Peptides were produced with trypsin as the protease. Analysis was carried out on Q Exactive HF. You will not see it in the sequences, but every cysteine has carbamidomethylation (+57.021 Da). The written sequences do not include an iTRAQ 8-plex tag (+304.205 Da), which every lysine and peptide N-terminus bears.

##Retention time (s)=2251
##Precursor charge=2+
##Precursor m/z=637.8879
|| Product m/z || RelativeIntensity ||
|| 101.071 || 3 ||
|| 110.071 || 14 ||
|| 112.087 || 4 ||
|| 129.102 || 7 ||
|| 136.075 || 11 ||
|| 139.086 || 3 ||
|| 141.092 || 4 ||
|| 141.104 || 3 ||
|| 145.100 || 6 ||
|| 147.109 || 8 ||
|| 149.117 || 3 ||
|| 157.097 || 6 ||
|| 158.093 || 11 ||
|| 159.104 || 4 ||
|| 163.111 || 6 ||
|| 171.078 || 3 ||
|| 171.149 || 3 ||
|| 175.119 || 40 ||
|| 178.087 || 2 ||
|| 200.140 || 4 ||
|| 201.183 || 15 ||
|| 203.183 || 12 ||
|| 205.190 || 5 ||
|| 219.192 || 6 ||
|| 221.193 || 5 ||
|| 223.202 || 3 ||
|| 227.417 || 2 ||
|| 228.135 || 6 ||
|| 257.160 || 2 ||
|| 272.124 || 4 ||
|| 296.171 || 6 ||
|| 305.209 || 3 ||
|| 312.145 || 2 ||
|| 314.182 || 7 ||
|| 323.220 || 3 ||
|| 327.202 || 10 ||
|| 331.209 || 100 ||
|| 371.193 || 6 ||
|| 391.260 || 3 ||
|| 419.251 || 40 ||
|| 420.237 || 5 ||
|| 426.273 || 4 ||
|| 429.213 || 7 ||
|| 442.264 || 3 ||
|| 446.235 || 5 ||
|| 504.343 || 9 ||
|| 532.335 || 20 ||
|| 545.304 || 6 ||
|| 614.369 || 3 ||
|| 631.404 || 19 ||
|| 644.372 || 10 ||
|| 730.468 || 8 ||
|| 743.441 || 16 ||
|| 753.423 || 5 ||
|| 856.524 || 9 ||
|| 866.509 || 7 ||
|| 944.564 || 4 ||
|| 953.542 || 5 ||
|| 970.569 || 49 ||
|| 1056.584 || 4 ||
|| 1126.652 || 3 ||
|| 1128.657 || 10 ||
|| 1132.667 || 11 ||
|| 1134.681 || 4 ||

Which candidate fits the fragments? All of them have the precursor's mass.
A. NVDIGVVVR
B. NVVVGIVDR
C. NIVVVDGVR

It's C: NIVVVDGVR. Matched b and y fragment ions: 3 for A, 3 for B and 12 for C.

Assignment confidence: 99%
Fragment matches: y3 (331.209), b1 (419.251), y1 (175.119), b2 (532.335), b3 (631.404), y7 (743.441), y1-NH3 (158.093), y6 (644.372), a2 (504.343), y8 (856.524), b4 (730.468), y4-NH3 (429.213), int. GV-CO (129.102), y3-NH3 (314.182), int. GV (157.097), int. VVDG (371.193), y5 (545.304), y4 (446.235), imm R-NH3 (112.087), int. VDG (272.124), b6 (944.564), a1 (391.260), y2-NH3 (257.160)